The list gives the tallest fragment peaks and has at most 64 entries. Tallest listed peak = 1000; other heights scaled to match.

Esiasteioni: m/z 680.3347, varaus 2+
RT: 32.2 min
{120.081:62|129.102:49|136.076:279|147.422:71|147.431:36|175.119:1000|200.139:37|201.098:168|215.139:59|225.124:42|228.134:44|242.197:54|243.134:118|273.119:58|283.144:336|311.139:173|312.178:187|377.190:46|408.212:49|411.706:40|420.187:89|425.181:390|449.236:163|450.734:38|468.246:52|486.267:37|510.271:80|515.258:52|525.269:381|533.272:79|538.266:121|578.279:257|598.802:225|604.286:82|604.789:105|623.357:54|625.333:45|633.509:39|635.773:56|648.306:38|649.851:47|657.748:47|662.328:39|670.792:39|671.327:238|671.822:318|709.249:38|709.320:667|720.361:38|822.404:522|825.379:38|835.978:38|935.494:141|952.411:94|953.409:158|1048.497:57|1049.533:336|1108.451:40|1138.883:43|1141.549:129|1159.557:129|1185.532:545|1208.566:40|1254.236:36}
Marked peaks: 175.119 (y1), 709.320 (y5), 822.404 (y6), 425.181 (b3), 525.269 (y8++), 1049.533 (y8), 283.144 (a2), 671.822 (precursor-NH3++), 136.076 (Y immonium), 578.279 (y4), 671.327 (precursor-H2O++), 598.802 (y9++), 312.178 (y2), 311.139 (b2), 449.236 (y3), 935.494 (y7), 538.266 (b4), 510.271 (a4), 120.081 (F immonium), 1048.497 (b8), 468.246 (y7++), 228.134 (int(NL)), 411.706 (y6++), 200.139 (int(NL-CO))
Proposed sequence: YFNLLMEHHR
Reliability: 99%
Modified residues: none
Molecular formula: C62H90N18O15S
Calculated mass: 1358.6554 Da
Bond coverage: 9 of 9
Measured neutral mass: 1358.655 Da
Order taken from the database: none

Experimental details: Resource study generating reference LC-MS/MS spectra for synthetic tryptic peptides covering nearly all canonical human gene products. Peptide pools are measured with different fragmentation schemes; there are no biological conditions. Sample details: run type: standard. Fragmentation was done with HCD. The peptides are synthetic standards.